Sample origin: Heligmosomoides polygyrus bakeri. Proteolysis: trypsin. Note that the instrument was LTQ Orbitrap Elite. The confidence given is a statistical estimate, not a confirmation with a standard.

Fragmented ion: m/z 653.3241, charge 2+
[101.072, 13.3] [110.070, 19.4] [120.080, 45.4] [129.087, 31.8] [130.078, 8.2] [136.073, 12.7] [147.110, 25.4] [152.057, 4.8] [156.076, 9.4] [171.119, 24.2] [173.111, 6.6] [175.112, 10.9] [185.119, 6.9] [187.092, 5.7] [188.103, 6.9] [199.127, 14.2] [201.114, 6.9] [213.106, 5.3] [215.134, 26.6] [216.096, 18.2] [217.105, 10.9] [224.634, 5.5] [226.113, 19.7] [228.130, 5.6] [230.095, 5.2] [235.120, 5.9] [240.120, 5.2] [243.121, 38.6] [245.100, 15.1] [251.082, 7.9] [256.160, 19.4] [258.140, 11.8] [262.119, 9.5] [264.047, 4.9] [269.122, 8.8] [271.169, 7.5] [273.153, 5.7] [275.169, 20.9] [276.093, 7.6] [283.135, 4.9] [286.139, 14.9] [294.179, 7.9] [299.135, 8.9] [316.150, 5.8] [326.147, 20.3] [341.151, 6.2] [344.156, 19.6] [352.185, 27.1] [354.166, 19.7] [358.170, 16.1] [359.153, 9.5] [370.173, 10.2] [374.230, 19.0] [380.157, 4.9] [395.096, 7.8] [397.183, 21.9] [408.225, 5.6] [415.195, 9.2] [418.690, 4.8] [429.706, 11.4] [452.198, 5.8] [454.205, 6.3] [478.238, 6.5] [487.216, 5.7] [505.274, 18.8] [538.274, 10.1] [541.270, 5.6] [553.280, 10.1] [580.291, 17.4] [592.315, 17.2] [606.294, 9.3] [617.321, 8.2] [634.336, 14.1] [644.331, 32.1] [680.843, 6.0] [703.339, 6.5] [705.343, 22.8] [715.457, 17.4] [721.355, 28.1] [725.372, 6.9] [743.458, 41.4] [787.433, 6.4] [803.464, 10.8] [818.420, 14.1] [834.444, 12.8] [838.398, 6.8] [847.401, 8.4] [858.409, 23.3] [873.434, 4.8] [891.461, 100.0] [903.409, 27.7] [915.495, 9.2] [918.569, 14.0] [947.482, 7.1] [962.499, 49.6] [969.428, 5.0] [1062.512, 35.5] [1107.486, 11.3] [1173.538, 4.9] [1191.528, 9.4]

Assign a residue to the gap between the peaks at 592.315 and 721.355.
They sit 129.040 apart, and that matches glutamate (E) (residue mass 129.043).

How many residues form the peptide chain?
A total of 13 residues.

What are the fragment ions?
m/z 147.110: y1
m/z 275.169: y2
m/z 505.274: y4
m/z 592.315: y5
m/z 721.355: y6
m/z 834.444: y7
m/z 891.461: y8
m/z 962.499: y9
m/z 344.156: b4
m/z 415.195: b5
m/z 258.140: y2-NH3
m/z 703.339: y6-H2O
m/z 873.434: y8-H2O
m/z 580.291: y11-H2O++
m/z 326.147: b4-H2O
m/z 397.183: b5-H2O
m/z 454.205: b6-H2O
m/z 101.072: a2
m/z 644.331: precursor-H2O++
m/z 358.170: internal ANTA

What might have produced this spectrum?
GANTAGLESMVQK
Estimated probability: 99%

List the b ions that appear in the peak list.
b4 and b5.

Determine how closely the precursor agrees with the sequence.
That is an error of -4.4 ppm, since the calculated m/z is 653.3270.

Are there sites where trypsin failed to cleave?
None present.

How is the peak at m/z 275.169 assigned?
mz=275.169; ion=y2; description=the last 2 residues (QK), charge 1+